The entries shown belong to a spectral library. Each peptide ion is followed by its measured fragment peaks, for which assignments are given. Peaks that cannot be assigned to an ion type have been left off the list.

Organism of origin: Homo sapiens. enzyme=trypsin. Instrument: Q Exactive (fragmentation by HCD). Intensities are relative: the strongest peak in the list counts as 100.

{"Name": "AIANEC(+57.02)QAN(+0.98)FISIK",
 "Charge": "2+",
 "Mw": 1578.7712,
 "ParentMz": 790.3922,
 "mz": [120.08,129.10,130.09,133.04,147.11,157.13,185.13,256.17,260.20,299.17,315.13,347.23,460.31,607.38,722.41,793.44,1063.52,1081.54],
 "intensity": [97,46,17,14,42,100,89,7,7,13,13,20,6,17,16,14,20,7],
 "assignment": ["imm(F)","y(1)-H2O","y(1)-NH3","imm(C(cam))","y(1)","a(2)","b(2)","b(3)","y(2)","internal-IAN","internal-ANE","y(3)","y(4)","y(5)","y(6)","y(7)","y(9)-H2O","y(9)"]}
Chance of being right: 99%

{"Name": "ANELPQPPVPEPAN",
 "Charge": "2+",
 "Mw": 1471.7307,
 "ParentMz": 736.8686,
 "mz": [102.06,133.06,158.09,169.06,186.09,187.07,204.10,283.14,284.12,294.18,298.10,301.15,315.13,339.17,357.18,391.23,411.19,428.21,520.28,527.25,653.32,803.39,820.42],
 "intensity": [34,20,9,10,39,19,15,13,8,42,16,100,66,7,9,15,11,16,47,33,10,9,57],
 "assignment": ["imm(E)","y(1)","a(2)","b(2)-NH3","b(2)","y(2)-NH3","y(2)","y(3)-H2O","y(3)-NH3","internal-PPV","b(3)-NH3","y(3)","b(3)","internal-NEL-H2O","internal-NEL","internal-PPVP","b(4)-NH3","b(4)","internal-PPVPE","y(5)","b(6)","y(8)-NH3","y(8)"]}
Chance of being right: 99%